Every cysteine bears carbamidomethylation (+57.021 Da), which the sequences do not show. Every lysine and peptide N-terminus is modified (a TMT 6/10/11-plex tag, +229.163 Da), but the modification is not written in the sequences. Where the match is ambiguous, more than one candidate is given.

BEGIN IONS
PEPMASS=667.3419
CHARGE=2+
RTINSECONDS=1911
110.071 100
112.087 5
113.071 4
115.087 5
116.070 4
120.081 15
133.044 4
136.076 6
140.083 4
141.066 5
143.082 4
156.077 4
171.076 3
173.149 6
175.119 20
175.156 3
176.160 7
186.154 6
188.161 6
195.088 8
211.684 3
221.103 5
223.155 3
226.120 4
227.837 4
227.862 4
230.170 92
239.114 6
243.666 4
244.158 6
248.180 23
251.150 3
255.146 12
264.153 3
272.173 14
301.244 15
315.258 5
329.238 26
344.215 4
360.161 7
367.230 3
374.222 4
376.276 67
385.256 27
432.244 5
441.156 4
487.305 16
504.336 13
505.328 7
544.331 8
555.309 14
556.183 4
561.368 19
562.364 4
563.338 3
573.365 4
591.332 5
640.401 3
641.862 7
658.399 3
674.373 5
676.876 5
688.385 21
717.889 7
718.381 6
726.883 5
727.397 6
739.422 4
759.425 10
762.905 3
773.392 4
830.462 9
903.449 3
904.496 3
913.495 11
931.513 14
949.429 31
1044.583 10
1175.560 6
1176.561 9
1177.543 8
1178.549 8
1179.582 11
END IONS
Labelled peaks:
230.17,intact tag
949.43,b5
385.26,y3
175.12,y1
272.17,y2
255.15,y2-NH3
112.09,Imm-R-NH3
674.37,b3
432.24,b1
773.39,y6
133.04,Imm-C(cam)
What it could be:
* W(+15.99)ELCDIPR 0.40
* other 0.60
Neutral mass: 1332.669 Da

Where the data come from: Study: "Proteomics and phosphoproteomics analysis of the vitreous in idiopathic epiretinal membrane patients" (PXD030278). Organism: Homo sapiens. Sample conditions: material: vitreous humor. Proteins were cut into peptides with trypsin. Peptides were fragmented with HCD and the spectra were recorded on Orbitrap Exploris 480.